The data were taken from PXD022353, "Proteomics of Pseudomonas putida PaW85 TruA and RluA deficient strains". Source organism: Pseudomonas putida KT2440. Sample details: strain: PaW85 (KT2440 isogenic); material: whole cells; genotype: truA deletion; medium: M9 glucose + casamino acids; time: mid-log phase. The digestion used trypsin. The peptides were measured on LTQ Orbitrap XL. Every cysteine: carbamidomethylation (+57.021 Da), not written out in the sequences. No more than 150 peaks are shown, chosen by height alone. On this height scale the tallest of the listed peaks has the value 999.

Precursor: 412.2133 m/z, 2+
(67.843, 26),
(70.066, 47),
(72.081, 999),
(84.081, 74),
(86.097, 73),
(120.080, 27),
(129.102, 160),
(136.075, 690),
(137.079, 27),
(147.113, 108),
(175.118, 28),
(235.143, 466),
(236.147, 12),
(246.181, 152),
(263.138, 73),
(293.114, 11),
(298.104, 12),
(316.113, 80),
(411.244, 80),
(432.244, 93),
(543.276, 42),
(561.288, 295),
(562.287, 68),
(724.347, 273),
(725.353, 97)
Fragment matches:
  72.08 imm. V
  136.08 imm. Y
  235.14 a2
  561.29 y5
  724.35 y6
  129.10 y1-H2O
  246.18 y2
  147.11 y1
  725.35 y6 iso1
  432.24 y4
  316.11 int EGE
  84.08 imm. K-NH3
  263.14 b2
  562.29 y5 iso1
  543.28 y5-H2O
  137.08 imm. Y iso1
  236.15 a2 iso1
  298.10 int EGE-H2O
  293.11 int YE
Peptide: VYEGEVK, 0.99
Modified residues: none
Calculated mass: 822.4123 Da
Error: -0.3 ppm
Cleavages seen: 5 of 6
Source protein: Protein translocase subunit SecD (secD, Q88PL5)
Protein's organism: Pseudomonas putida
Neutral mass: 822.412 Da
Order not shown by the fragments: G4-E5